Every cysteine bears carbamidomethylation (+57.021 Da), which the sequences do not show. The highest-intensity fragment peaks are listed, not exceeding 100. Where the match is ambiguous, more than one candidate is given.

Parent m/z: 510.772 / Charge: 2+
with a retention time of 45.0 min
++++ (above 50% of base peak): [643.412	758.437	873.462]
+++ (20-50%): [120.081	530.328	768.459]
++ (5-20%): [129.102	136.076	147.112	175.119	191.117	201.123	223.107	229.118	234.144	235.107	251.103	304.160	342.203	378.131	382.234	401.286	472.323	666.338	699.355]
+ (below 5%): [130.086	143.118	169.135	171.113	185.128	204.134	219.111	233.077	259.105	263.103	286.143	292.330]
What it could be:
1. FDDIEILR - very high
Modifications: none | Formula: C46H73N11O15 | Theoretical neutral mass: 1019.5288 Da | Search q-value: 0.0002 | From protein: Uncharacterized protein (CHLRE_16g685573v5, A8JBB0) | Organism: Chlamydomonas reinhardtii | Residues the ladder does not order: none
Fragment assignments:
| m/z | ion |
|---|---|
| 175.12 | y1 |
| 401.29 | y3 |
| 530.33 | y4 |
| 643.41 | y5 |
| 758.44 | y6 |
| 873.46 | y7 |
| 263.10 | b2 |
| 378.13 | b3 |
| 235.11 | a2 |
| 201.12 | internal DI-CO |
| 229.12 | internal DI |
| 120.08 | Imm-F |

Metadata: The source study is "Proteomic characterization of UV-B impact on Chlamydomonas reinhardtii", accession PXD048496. The sample analysed here came from Chlamydomonas reinhardtii. Conditions of this sample: material: cells, membrane-enriched pellet; treatment: UV-B; time: 16 h; medium: High Salt Medium. Enzymatic digestion was performed using trypsin. Instrument of acquisition: Q Exactive HF.